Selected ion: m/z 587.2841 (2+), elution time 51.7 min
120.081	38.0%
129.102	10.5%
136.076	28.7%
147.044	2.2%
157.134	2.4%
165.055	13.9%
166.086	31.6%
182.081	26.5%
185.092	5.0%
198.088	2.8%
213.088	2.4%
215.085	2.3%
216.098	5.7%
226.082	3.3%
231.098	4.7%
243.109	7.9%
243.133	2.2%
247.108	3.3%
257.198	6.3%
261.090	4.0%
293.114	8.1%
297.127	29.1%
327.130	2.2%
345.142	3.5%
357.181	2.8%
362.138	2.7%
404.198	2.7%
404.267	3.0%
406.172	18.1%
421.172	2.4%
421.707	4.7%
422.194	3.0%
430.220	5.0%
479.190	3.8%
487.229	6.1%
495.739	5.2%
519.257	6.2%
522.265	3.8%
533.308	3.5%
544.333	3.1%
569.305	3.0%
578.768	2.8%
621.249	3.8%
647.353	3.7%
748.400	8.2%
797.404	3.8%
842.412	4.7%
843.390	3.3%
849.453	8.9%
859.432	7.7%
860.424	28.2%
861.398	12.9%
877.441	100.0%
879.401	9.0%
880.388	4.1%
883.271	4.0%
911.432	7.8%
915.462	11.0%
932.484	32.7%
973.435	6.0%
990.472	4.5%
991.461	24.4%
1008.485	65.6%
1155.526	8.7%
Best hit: KKFENTEMF
Probability correct: 99%
Chemical formula: C53H80N12O16S; Monoisotopic mass: 1172.5536 Da; Precursor mass error: +0.0 ppm; Explained intensity: 59%; Cleavages seen: 7 of 8; Source protein: Ubiquitin carboxyl-terminal hydrolase 25 (USP25, Q9UHP3); Protein positions: 312-320; Order not fixed by the main ion series: none
Matched peaks: 120.081 is immonium F; 166.086 is y1; 198.088 is int(NT-H2O); 213.088 is int(TE-H2O); 216.098 is int(NT); 231.098 is int(TE); 257.198 is b2; 261.090 is int(EM); 297.127 is y2; 327.130 is int(ENT-H2O); 345.142 is int(ENT); 362.138 is int(TEM); 404.267 is b3; 430.220 is b7-H2O^2; 495.739 is b8-H2O^2; 519.257 is int(KFEN); 533.308 is b4; 578.768 is parent-NH3^2; 647.353 is b5; 748.400 is b6; 849.453 is a7; 859.432 is b7-H2O; 860.424 is b7-NH3; 877.441 is b7; 990.472 is b8-H2O; 991.461 is b8-NH3; 1008.485 is b8

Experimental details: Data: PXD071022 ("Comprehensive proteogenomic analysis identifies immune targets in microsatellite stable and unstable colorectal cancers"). The sample derives from Homo sapiens. Enzyme field: none; sample not digested. The spectra were recorded on Orbitrap Ascend.